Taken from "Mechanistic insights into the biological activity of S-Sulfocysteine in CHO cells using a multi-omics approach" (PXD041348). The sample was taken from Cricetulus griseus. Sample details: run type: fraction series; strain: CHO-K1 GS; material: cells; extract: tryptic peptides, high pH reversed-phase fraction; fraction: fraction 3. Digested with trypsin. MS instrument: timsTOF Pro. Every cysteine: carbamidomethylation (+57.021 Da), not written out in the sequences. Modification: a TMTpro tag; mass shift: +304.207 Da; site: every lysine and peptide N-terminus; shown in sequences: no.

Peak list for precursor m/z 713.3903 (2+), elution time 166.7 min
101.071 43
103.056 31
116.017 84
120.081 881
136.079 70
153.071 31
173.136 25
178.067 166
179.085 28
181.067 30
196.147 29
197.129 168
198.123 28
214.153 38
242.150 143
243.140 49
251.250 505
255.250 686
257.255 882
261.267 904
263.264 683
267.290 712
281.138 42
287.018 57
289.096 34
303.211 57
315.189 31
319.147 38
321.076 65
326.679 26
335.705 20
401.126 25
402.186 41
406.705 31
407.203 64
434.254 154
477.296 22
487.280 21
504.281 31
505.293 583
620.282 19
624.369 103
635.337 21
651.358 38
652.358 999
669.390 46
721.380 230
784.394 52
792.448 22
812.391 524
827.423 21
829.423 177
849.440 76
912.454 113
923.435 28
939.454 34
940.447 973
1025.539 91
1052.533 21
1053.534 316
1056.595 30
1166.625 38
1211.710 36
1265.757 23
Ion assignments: 434.254 b1 +E; 505.293 b2 +A; 652.358 b3 +F; 812.391 b4 +C; 940.447 b5 +Q; 1053.534 b6 +L; 1166.625 b7 +L; 242.150 y2-H2O; 487.280 b2-H2O; 923.435 b5-NH3; 477.296 a2; 624.369 a3; 784.394 a4; 912.454 a5; 1025.539 a6; 289.096 CQ internal; 101.071 Q immonium; 120.081 F immonium
Potential peptides:
1. EAFCQLLQL (prob. 0.98)
Explained intensity: 44% | Cleavages seen: 7 of 8 | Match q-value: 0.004 | Precursor neutral mass: 1424.766 Da | Residues the ladder does not order: Q8-L9